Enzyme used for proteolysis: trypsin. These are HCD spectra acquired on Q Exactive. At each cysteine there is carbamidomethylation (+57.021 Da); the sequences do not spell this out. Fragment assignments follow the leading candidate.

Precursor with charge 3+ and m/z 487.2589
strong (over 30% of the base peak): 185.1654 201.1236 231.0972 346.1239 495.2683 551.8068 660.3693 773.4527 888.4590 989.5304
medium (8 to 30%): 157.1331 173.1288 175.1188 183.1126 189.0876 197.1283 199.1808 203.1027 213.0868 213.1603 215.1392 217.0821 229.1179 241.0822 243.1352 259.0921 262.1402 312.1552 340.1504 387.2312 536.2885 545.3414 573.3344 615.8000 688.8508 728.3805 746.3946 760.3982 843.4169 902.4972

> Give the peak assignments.
545.34 is y(4)+; 660.37 is y(5)+ +D; 773.45 is y(6)+ +L; 387.23 is y(6)++; 902.50 is y(7)+ +E; 989.53 is y(8)+ +S; 495.27 is y(8)++; 551.81 is y(9)++ +L; 259.09 is b(2)+ +EE; 241.08 is b(2)-H2O+; 340.15 is b(3)-H2O+; 231.10 is a(2)+; 173.13 is internal LS-CO; 183.11 is internal LS-H2O; 185.17 is internal VL-CO; 189.09 is internal SE-CO; 201.12 is internal LS; 213.16 is internal VL; 215.14 is internal EL-CO; 217.08 is internal SE; 229.12 is internal EV; 243.14 is internal EL

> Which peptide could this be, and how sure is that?
1. EEVLSELDELRK - very strong, 99%

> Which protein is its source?
Acetyl-coenzyme A carboxylase carboxyl transferase subunit alpha (accA, O67260), residues 34 to 45.